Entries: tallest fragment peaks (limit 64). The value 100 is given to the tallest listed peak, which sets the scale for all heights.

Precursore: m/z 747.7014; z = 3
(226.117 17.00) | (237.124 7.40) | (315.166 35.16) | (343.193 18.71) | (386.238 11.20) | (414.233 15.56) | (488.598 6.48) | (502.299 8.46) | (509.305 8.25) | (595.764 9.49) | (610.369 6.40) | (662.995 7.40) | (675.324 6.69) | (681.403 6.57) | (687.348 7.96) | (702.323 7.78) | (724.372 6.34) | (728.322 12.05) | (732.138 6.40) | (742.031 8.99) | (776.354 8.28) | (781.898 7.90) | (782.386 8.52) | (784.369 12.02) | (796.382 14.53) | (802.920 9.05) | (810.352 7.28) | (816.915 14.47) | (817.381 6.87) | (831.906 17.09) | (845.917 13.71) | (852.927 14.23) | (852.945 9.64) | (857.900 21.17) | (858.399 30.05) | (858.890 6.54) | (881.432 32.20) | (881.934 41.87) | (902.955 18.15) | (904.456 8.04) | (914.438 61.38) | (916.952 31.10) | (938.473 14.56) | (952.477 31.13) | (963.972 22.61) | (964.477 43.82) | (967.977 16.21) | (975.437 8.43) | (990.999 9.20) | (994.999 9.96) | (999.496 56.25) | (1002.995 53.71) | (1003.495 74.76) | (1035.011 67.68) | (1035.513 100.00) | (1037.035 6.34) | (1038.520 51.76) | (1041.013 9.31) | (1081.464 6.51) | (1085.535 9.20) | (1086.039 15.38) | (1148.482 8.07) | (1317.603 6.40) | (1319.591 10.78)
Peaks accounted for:
m/z 1035.513: y(20)++ 13C
m/z 1003.495: b(20)++ 13C
m/z 1035.011: y(20)++
m/z 914.438: y(17)++
m/z 999.496: y(19)++
m/z 1002.995: b(20)++
m/z 1038.520: b(21)++
m/z 964.477: y(18)++ 13C
m/z 315.166: b(4)
m/z 858.399: y(16)++ 13C
m/z 963.972: y(18)++
m/z 857.900: y(16)++
m/z 902.955: b(18)++
m/z 226.117: b(3)-H2O
m/z 414.233: b(5)
m/z 1086.039: y(21)++ 13C
m/z 938.473: b(19)++
m/z 784.369: y(15)++
m/z 386.238: a(5)
m/z 1085.535: y(21)++
m/z 742.031: precursor-NH3+++
m/z 975.437: y(9)
m/z 509.305: b(6)-H2O
m/z 237.124: y(2)
m/z 1317.603: y(13)
Best hit: ATAAVIFLHGLGDTGHGWAEAF [firm]
Mods: none
Chemical formula: C104H149N27O29
Error: -8.5 ppm
Intensity explained: 62%
Cleavages seen: 13 of 21
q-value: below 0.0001
Source protein: Acyl-protein thioesterase 1 (LYPLA1, O75608)
Location: 20-41
Organism: Homo sapiens
Specificity: one end was not made by the enzyme
Order taken from the database: L8-H9, G10-D13, T14-W18

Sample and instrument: Derived from Homo sapiens. Conditions of this sample: material: esophagogastric junction tissue. The enzyme used for digestion was trypsin. The data come from autoflex.